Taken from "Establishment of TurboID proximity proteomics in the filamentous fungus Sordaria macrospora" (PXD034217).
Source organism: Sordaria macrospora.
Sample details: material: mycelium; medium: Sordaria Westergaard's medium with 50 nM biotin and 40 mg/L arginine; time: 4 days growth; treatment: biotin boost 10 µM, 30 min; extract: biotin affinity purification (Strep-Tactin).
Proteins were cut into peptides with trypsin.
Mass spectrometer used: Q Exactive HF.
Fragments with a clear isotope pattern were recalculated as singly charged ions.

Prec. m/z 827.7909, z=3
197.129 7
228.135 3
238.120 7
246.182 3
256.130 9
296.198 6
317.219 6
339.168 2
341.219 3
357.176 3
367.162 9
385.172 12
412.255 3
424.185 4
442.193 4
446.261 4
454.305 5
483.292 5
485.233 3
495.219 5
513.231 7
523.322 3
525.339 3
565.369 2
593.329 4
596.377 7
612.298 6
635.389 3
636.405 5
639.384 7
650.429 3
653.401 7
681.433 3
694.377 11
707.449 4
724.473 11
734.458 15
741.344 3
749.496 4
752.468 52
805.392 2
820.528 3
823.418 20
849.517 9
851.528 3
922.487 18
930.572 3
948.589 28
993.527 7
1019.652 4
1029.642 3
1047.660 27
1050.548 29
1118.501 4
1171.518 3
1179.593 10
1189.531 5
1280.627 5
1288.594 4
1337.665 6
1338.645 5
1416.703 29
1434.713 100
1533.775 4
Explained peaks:
m/z 246.182: y2 +VK
m/z 317.219: y3 +A
m/z 446.261: y4 +E
m/z 593.329: y5 +F
m/z 694.377: y6 +T
m/z 823.418: y7 +E
m/z 922.487: y8 +V
m/z 993.527: y9 +A
m/z 1050.548: y10 +G
m/z 1179.593: y11 +E
m/z 1280.627: y12 +T
m/z 1337.665: y13 +G
m/z 1434.713: y14 +P
m/z 1533.775: y15 +V
m/z 341.219: b3 +[+27.9949]-KLA
m/z 454.305: b4 +I
m/z 525.339: b5 +A
m/z 596.377: b6 +A
m/z 653.401: b7 +G
m/z 752.468: b8 +V
m/z 849.517: b9 +P
m/z 948.589: b10 +V
m/z 1047.660: b11 +V
m/z 1416.703: y14-H2O
m/z 635.389: b7-H2O
m/z 734.458: b8-H2O
m/z 930.572: b10-H2O
m/z 1029.642: b11-H2O
m/z 724.473: a8
m/z 197.129: internal VP
m/z 228.135: internal AGV
m/z 238.120: internal PGT-H2O
m/z 256.130: internal PGT
m/z 296.198: internal VPV
m/z 357.176: internal EGAV
m/z 385.172: internal PGTE
m/z 442.193: internal PGTEG
m/z 513.231: internal PGTEGA
Candidates, best first:
1) [+27.9949]-KLAIAAGVPVVPGTEGAVETFEAVK: 90%
Modified residues: formylation on the N-terminus
Formula: C113H185N27O35
Calculated mass: 2480.3526 Da
Mass error: -0.7 ppm
Intensity explained: 83%
Bond coverage: 21 of 24
Stretches of unproven order: K1-A3, V24-K25